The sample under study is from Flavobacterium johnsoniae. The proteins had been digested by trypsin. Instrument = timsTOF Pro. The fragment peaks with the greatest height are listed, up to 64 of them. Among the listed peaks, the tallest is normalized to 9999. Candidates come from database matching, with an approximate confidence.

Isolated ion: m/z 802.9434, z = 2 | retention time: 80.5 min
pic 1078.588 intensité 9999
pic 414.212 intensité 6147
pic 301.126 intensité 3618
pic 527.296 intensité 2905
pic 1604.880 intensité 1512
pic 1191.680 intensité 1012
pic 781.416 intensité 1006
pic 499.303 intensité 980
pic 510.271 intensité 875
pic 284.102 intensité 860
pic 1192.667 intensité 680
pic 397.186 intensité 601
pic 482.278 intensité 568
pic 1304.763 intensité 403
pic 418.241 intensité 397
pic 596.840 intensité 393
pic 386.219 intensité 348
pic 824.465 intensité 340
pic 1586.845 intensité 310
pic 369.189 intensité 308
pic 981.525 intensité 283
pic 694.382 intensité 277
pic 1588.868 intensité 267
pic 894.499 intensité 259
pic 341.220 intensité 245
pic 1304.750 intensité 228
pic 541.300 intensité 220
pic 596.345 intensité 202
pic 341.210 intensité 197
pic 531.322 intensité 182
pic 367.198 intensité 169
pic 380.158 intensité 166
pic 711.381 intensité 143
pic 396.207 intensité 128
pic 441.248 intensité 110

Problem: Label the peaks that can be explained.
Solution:
- 418.241: y4
- 531.322: y5
- 694.382: y6
- 781.416: y7
- 894.499: y8
- 981.525: y9
- 1078.588: y10
- 1191.680: y11
- 596.345: y11²⁺
- 1304.763: y12
- 301.126: b2
- 414.212: b3
- 527.296: b4
- 711.381: b6
- 824.465: b7
- 284.102: b2-NH3
- 396.207: b3-H2O
- 397.186: b3-NH3
- 510.271: b4-NH3
- 386.219: a3
- 499.303: a4
- 1604.880: prec
- 341.220: internal-NIL

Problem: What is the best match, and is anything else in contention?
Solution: WNILPSLSYIGVSR
Posterior probability: 0.99

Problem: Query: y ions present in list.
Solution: y4, y5, y6, y7, y8, y9, y10, y11 and y12.